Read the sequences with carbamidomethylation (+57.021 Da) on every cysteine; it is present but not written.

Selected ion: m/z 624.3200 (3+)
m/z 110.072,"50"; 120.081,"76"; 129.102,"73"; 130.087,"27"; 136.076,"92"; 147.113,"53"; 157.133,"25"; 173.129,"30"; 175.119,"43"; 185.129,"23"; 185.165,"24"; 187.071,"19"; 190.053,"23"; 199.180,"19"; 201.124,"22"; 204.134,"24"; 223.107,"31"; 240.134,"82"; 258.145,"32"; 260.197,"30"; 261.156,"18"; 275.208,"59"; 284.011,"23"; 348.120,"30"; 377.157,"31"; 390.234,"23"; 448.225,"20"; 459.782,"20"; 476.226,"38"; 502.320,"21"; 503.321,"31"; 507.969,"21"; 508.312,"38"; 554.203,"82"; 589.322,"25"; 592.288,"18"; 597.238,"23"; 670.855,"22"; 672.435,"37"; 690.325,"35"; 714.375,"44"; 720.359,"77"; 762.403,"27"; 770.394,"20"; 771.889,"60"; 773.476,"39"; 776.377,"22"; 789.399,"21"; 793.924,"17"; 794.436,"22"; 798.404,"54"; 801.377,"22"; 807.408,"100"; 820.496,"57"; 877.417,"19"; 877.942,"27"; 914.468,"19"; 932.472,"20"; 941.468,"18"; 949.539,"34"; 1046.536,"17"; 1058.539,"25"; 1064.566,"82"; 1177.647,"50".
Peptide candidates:
  GSLADSYLDEGFLLDKK [firm]
Modifications: none | Calculated monoisotopic mass: 1869.9360 Da | Matched intensity: 52% | Bonds covered: 12 of 16 | Protein match: T-complex protein 1 subunit beta (CCT2, P78371) | Location: 207-223 | Observed mass: 1869.938 Da | Order not fixed by the main ion series: G1-L3, G11-L13
Labelled peaks:
807.408 → y14^2+
136.076 → immonium Y
240.134 → b3-H2O
1064.566 → y9
120.081 → immonium F
129.102 → y1-H2O
771.889 → y13^2+
275.208 → y2
820.496 → y7
798.404 → y14-H2O^2+
147.113 → y1
1177.647 → y10
714.375 → y12^2+
949.539 → y8
258.145 → b3
503.321 → y4
173.129 → internal-SL-CO
130.087 → y1-NH3
589.322 → y10^2+
157.133 → internal-LA-CO
390.234 → y3
185.129 → internal-LA
201.124 → internal-SL
670.855 → y11^2+
187.071 → internal-AD

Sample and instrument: The sample is from Homo sapiens. Spectra were acquired by HCD fragmentation.